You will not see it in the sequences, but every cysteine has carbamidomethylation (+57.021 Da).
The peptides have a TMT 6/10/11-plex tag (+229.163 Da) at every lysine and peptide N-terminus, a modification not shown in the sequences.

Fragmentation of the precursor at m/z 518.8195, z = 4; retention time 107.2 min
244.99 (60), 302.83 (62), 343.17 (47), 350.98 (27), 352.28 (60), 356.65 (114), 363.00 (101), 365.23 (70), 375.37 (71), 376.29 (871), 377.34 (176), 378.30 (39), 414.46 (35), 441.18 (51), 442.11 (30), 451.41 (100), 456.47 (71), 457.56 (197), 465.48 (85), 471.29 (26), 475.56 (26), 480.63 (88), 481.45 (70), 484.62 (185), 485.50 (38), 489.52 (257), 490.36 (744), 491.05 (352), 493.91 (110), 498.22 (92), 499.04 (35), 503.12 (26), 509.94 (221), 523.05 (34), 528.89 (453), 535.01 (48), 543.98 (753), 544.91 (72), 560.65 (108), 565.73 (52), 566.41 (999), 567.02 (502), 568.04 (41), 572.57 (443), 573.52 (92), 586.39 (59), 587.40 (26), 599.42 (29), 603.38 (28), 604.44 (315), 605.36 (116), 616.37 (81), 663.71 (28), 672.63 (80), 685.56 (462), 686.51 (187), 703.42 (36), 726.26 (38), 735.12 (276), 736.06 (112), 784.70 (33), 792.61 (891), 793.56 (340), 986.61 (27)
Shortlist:
1. VEGTLKGPEVDLK [99%]
Modified residues: only the fixed ones; Calculated monoisotopic mass: 2071.2497 Da; Precursor error: -0.4 ppm; Intensity explained: 45%; Bonds covered: 8 of 12; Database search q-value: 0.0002; Protein: Neuroblast differentiation-associated protein AHNAK (AHNAK, Q09666); Position in protein: 4874-4886; Precursor neutral mass: 2071.249 Da
Annotation:
376.29 y1
377.34 y1 M+1
465.48 y6^2
489.52 y2
493.91 y7^2
543.98 b6^2
572.57 b7^2
586.39 y3-H2O
604.44 y3
605.36 y3 M+1
616.37 b4
672.63 y8^2
685.56 b9^2
703.42 y4
735.12 b10^2
792.61 b11^2
986.61 y7

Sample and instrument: Species of origin: Homo sapiens. The proteins underwent trypsin digestion. Mass spectrometer: Orbitrap Fusion. Fragmentation method: CID. Low-resolution MS/MS; allow 0.5 m/z on fragment masses.